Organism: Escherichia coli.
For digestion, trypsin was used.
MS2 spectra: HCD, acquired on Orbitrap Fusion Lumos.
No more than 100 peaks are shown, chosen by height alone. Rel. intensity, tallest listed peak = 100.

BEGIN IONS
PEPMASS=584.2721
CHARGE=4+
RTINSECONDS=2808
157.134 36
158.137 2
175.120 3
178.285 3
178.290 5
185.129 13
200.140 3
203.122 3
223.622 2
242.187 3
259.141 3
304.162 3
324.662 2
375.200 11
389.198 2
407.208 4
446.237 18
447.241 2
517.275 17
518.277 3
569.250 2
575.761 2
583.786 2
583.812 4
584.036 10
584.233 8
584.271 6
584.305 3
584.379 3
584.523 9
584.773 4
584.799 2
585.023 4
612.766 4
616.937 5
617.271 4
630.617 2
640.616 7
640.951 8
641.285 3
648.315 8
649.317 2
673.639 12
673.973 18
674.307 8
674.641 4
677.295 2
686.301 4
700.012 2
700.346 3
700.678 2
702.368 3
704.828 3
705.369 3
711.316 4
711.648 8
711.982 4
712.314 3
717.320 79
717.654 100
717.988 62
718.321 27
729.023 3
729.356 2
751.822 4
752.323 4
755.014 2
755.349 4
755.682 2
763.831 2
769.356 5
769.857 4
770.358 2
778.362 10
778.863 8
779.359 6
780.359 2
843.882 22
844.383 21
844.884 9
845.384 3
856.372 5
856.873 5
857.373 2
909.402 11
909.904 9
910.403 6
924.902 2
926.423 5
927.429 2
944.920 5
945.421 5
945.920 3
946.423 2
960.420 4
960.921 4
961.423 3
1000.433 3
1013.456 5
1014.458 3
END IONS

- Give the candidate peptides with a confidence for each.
  * AIMVAHNANFDHSFMMAAAER (firm, 99%)

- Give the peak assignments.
  717.654: y19+++ iso1, 717.320: y19+++, 717.988: y19+++ iso2, 157.134: a2+, 718.321: y19+++ iso3, 843.882: b15++, 844.383: b15++ iso1, 446.237: y4+, 673.973: y18+++ iso1, 517.275: y5+, 185.129: b2+, 673.639: y18+++, 909.402: b16++, 375.200: y3+, 778.362: b14++, 584.523: precursor++++ iso1, 909.904: b16++ iso1, 844.884: b15++ iso2, 674.307: y18+++ iso2, 640.951: y17+++ iso1, 648.315: y6+, 778.863: b14++ iso1, 640.616: y17+++, 584.271: precursor++++, 779.359: b14++ iso2, 910.403: b16++ iso2, 616.937: y16+++, 1013.456: y9+, 944.920: b17++, 856.372: y15++, 926.423: y8+, 769.356: b14-H2O++, 856.873: y15++ iso1, 945.421: b17++ iso1, 960.921: y17++ iso1, 769.857: b14-H2O++ iso1, 960.420: y17++, 674.641: y18+++ iso3, 584.773: precursor++++ iso2, 617.271: y16+++ iso1, 585.023: precursor++++ iso3, 755.349: y20+++ iso1, 259.141: y5++, 945.920: b17++ iso2, 845.384: b15++ iso3, 1014.458: y9+ iso1, 518.277: y5+ iso1, 641.285: y17+++ iso2, 175.120: y1+, 304.162: y2+, 961.423: y17++ iso2, 704.828: b13++, 324.662: y6++, 927.429: y8+ iso1, 158.137: a2+ iso1, 223.622: y4++, 649.317: y6+ iso1, 946.423: b17++ iso3, 447.241: y4+ iso1, 924.902: y16++, 755.014: y20+++, 857.373: y15++ iso2, 763.831: y13++, 755.682: y20+++ iso2, 575.761: y10++, 770.358: b14-H2O++ iso2

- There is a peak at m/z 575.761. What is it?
  For m/z 575.761, the assignment is y10++: the last 10 residues (HSFMMAAAER), charge 2+.